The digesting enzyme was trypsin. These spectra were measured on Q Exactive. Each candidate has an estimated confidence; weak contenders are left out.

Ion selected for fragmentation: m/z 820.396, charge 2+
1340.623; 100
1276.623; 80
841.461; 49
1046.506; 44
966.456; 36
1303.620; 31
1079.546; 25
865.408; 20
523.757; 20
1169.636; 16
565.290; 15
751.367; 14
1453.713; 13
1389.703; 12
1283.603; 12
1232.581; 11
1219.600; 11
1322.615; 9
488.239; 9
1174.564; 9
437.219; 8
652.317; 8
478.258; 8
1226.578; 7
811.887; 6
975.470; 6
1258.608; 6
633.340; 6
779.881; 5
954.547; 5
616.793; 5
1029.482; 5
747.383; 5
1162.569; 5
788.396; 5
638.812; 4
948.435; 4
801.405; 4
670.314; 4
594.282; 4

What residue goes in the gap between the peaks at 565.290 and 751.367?
Spacing 186.077 -> tryptophan (W), residue mass 186.079.

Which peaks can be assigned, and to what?
478.258 y4, 565.290 y5 +S, 751.367 y6 +W, 865.408 y7 +N, 966.456 y8 +T, 1079.546 y9 +L, 1226.578 y10 +M(ox), 1283.603 y11 +G, 1340.623 y12 +G, 1453.713 y13 +L, 948.435 y8-H2O, 1219.600 y11-CH4SO, 1276.623 y12-CH4SO, 1322.615 y12-H2O, 1389.703 y13-CH4SO, 788.396 precursor-CH4SO++, 811.887 precursor-NH3++

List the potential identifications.
WLGGM(ox)LTNWSTTEK (prob. 99%)